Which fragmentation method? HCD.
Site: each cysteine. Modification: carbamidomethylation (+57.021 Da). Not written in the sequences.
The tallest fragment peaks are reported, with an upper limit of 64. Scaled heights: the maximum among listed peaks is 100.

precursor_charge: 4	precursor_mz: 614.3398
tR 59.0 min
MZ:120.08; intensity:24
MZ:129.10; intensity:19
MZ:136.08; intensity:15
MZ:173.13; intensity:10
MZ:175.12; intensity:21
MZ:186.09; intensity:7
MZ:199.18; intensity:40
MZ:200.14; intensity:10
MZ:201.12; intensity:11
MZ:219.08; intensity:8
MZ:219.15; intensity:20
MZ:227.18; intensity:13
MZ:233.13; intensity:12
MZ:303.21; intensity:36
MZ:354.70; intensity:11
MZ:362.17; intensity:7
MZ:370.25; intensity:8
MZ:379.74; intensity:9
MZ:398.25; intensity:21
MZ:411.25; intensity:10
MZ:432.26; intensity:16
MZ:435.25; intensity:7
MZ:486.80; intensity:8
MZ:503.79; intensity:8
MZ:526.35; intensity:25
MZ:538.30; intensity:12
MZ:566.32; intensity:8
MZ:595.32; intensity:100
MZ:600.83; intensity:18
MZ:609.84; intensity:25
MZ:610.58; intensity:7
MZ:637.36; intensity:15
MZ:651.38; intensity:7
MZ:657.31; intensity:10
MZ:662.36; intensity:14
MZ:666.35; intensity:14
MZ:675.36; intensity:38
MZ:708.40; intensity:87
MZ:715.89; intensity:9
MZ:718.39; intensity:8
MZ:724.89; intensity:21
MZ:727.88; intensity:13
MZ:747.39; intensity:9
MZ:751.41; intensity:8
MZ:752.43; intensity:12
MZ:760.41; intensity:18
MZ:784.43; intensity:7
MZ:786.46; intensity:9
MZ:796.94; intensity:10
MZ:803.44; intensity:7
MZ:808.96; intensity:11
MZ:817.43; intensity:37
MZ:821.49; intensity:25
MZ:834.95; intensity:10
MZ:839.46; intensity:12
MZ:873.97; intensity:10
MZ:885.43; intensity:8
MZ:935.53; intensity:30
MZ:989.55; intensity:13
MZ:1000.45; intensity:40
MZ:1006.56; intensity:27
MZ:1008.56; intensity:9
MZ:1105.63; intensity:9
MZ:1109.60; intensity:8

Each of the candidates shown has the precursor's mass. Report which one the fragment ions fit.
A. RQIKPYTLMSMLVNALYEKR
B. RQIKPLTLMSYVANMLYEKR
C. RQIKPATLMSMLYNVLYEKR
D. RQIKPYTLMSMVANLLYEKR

Answer: D (RQIKPYTLMSMVANLLYEKR). The counts of b and y ions that match are 18 for A, 9 for B, 9 for C and 26 for D.

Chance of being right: 99%
Peak annotations:
175.12	y1+
303.21	y2+
432.26	y3+
595.32	y4+
708.40	y5+
354.70	y5++
821.49	y6+
411.25	y6++
935.53	y7+
1006.56	y8+
503.79	y8++
1105.63	y9+
662.36	y11++
727.88	y12++
784.43	y13++
834.95	y14++
398.25	b3+
526.35	b4+
786.46	b6+
566.32	b9++
609.84	b10++
675.36	b11++
724.89	b12++
760.41	b13++
817.43	b14++
873.97	b15++
989.55	y8-NH3+
435.25	b7-H2O++
600.83	b10-H2O++
666.35	b11-H2O++
715.89	b12-H2O++
751.41	b13-H2O++
370.25	a3+
186.09	AN internal
199.18	LL-CO internal
219.08	MS internal
227.18	LL internal
362.17	PYT internal
136.08	immonium Y